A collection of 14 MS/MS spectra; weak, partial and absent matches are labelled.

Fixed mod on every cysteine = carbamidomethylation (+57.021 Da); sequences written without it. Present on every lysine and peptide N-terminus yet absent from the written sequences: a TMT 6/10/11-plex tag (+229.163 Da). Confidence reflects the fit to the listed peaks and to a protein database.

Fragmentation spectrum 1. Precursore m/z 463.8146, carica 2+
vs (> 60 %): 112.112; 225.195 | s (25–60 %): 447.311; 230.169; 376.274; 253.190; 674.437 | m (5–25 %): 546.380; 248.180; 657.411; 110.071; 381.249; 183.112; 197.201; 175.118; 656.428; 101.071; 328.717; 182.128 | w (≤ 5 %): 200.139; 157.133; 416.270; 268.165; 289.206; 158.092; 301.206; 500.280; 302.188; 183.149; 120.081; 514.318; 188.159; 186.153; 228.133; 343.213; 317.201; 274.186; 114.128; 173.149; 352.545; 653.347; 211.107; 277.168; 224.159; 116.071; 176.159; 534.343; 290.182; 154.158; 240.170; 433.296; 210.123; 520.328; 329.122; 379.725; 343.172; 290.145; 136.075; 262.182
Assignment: no reliable match

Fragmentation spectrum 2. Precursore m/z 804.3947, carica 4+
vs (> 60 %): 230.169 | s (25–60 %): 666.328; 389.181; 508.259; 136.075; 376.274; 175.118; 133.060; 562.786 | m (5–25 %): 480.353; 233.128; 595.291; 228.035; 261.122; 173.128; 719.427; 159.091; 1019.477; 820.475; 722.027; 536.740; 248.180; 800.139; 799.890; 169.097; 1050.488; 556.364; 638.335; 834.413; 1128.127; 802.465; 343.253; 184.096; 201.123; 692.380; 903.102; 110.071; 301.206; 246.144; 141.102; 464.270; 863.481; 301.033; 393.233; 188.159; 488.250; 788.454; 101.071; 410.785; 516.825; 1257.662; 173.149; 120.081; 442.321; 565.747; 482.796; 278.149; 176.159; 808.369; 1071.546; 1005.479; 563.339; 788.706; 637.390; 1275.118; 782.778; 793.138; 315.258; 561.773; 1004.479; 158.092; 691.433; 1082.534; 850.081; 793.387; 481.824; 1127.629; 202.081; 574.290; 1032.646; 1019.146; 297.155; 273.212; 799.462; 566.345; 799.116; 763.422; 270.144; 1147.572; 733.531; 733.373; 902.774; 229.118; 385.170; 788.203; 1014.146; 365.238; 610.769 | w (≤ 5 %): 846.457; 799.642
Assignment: not identified

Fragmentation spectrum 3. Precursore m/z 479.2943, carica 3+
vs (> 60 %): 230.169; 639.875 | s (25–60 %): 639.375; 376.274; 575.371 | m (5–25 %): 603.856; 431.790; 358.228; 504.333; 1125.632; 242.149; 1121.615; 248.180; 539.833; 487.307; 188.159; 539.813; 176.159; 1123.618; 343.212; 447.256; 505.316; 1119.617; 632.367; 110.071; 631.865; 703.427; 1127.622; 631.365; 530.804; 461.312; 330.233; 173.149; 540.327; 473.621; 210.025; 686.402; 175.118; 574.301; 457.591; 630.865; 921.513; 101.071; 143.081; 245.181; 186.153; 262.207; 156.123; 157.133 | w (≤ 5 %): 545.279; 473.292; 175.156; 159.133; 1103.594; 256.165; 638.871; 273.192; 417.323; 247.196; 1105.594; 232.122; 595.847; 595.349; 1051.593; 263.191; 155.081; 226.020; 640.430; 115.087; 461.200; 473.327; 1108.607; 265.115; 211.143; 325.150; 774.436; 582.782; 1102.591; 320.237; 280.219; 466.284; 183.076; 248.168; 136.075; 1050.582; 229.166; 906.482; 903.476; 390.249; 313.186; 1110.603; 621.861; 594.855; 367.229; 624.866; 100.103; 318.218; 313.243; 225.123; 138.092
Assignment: no reliable match

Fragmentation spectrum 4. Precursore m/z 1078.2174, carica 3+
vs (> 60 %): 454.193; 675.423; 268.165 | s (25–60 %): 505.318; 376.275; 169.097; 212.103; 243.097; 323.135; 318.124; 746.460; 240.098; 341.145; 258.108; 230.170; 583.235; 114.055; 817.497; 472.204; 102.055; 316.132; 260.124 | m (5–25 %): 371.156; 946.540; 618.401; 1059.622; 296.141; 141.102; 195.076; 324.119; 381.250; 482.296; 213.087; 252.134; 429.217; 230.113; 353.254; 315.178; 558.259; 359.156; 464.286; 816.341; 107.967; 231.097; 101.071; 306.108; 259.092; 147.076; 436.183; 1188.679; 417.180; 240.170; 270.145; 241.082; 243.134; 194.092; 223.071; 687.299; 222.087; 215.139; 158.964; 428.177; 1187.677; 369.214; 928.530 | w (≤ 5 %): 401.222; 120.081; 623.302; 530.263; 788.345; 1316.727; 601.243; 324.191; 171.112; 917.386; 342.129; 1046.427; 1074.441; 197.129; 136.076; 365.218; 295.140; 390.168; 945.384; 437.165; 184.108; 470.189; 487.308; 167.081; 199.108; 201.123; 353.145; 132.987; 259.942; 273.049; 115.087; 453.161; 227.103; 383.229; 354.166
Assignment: unidentified

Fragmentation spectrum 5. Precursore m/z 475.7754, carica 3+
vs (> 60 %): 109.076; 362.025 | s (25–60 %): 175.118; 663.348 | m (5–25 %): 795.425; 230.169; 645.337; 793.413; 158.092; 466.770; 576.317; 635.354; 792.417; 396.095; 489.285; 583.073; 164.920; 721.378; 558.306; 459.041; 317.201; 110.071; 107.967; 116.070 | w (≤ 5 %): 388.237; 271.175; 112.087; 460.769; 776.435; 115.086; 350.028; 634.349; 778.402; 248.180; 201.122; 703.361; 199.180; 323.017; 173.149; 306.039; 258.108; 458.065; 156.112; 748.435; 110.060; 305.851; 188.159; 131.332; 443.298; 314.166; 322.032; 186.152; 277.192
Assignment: no peptide assigned

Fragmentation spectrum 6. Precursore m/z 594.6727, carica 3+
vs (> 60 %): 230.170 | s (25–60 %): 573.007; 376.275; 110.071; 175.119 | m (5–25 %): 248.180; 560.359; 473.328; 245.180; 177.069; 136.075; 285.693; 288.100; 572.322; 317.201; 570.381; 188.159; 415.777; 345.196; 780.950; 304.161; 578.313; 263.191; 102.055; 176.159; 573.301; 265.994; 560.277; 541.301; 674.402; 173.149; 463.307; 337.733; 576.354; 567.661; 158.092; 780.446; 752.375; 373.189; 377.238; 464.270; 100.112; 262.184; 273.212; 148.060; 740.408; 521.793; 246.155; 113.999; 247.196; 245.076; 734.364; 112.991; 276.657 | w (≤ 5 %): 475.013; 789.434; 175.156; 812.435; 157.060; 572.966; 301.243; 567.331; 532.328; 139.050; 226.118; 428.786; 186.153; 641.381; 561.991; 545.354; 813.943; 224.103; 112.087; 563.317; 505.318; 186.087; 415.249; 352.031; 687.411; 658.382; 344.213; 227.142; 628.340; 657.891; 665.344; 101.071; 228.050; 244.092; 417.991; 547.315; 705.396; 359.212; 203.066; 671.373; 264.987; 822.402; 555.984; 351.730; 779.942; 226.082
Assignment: no confident match

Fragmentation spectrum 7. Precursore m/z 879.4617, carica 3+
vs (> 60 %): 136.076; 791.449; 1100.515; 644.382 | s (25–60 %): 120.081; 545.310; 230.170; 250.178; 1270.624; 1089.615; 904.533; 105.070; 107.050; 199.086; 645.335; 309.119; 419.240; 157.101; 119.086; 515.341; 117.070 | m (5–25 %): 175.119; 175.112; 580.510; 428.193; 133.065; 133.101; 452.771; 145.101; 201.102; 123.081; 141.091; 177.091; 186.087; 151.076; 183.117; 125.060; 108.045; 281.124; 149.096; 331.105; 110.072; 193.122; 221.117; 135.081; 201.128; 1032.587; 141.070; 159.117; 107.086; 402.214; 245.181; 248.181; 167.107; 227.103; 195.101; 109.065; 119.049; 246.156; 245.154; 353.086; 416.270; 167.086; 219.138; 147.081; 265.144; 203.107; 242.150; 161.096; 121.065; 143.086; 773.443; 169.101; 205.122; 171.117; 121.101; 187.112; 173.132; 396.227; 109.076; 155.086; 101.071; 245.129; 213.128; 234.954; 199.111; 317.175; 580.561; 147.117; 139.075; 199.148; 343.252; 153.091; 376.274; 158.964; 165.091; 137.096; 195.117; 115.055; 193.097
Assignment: none found

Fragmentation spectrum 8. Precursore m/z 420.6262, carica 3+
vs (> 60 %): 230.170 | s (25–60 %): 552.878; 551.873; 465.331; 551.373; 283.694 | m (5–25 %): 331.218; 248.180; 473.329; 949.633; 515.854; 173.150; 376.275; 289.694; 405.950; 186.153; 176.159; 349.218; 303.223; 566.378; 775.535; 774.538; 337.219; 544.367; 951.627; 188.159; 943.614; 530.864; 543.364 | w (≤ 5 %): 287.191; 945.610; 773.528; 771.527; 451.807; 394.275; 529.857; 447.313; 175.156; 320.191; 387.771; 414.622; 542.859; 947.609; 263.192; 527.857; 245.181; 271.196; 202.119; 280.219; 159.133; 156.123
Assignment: unassigned

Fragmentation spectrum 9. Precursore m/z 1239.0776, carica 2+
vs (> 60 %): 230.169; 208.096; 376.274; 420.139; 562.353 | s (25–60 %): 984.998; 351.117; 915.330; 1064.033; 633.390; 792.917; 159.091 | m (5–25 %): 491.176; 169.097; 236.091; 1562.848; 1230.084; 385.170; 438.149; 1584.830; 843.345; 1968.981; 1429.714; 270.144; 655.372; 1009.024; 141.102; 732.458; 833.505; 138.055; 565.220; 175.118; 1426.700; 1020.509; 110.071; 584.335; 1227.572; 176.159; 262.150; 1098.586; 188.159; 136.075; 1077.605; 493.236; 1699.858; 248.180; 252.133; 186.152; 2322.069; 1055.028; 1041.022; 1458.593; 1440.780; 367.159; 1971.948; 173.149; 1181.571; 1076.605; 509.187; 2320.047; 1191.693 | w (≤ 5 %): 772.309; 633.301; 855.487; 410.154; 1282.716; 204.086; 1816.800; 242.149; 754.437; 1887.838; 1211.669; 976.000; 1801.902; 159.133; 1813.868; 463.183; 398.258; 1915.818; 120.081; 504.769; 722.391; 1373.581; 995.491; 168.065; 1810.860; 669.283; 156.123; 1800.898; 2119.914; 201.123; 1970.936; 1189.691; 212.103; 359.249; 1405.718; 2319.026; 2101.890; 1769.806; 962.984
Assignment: not identified

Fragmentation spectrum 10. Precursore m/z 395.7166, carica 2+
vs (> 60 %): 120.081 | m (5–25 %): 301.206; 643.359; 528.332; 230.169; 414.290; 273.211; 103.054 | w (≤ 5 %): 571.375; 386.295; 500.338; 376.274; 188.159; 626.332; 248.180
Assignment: not identified

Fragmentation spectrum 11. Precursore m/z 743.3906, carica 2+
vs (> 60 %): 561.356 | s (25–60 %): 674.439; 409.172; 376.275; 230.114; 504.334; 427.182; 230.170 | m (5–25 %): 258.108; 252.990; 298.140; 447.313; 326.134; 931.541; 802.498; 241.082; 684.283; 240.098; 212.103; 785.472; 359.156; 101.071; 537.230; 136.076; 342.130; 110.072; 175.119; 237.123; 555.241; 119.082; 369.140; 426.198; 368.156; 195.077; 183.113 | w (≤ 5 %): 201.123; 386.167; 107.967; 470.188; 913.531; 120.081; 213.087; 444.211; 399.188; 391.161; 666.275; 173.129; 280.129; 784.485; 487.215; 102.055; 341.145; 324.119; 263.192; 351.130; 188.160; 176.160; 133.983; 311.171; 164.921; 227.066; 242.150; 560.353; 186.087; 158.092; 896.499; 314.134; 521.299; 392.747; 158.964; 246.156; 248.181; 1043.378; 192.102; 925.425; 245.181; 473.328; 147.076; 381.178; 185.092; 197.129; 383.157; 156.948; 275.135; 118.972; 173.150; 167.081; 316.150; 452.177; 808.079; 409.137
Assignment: unassigned

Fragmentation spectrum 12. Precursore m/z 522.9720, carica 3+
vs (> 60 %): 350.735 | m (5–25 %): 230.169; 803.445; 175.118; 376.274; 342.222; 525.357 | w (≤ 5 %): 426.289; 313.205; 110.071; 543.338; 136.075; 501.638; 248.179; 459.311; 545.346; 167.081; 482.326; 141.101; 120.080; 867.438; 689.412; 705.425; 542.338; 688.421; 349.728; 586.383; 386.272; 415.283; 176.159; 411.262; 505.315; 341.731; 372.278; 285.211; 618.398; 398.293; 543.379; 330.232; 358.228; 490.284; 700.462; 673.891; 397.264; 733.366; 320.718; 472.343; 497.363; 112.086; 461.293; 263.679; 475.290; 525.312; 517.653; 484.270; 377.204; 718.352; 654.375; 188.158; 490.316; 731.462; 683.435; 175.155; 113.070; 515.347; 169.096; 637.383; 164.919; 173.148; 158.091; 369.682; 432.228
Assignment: unidentified

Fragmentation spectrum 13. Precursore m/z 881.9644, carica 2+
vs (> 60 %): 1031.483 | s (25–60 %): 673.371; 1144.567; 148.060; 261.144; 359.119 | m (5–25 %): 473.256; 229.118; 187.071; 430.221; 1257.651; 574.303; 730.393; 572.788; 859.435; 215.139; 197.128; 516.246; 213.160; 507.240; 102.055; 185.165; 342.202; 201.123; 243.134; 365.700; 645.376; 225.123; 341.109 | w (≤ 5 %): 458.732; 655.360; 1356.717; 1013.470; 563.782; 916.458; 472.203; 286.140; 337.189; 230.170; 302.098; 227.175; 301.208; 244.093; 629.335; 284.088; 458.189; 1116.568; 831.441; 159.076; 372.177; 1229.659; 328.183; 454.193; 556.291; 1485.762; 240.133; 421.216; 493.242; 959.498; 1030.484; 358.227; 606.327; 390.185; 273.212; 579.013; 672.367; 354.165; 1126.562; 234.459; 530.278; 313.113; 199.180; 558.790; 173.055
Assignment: not identified

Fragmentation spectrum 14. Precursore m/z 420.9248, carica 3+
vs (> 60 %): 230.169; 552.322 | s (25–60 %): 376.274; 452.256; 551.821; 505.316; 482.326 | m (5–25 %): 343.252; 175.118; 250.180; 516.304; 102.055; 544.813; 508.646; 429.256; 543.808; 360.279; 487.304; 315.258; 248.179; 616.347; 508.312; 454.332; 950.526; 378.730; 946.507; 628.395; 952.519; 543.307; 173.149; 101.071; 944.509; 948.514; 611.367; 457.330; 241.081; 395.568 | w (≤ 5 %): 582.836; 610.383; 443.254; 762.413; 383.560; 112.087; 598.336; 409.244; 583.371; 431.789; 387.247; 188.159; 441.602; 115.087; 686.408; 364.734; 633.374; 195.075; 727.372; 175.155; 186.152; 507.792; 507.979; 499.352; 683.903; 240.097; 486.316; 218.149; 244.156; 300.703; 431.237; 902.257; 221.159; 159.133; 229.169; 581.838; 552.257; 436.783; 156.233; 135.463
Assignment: LREAGEK [doubtful, 30%]; or LREAEGK [doubtful, 5%]; or something unlisted [leaning, 65%]
Assigned peaks (first sequence): 376.274 y1, 505.316 y2, 633.374 y4, 762.413 y5, 343.252 b1, 499.352 b2, 250.180 b2++, 628.395 b3, 378.730 b5++, 443.254 b6++, 487.304 y2-H2O, 244.156 y2-H2O++, 616.347 y4-NH3, 482.326 b2-NH3, 610.383 b3-H2O, 611.367 b3-NH3, 315.258 a1, 102.055 imm(E), 112.087 imm(R-NH3), 230.169 tag ion

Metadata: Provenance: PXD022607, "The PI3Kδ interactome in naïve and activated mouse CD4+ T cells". The sample material stems from Mus musculus. The sample: material: CD4+ T cell blasts; extract: streptavidin affinity purification; mixed: p110δ-AviTag vs control pull-down, unstimulated vs TCR-stimulated. The protein sample was treated with trypsin for digestion. Spectra from Q Exactive Plus, fragmentation method HCD.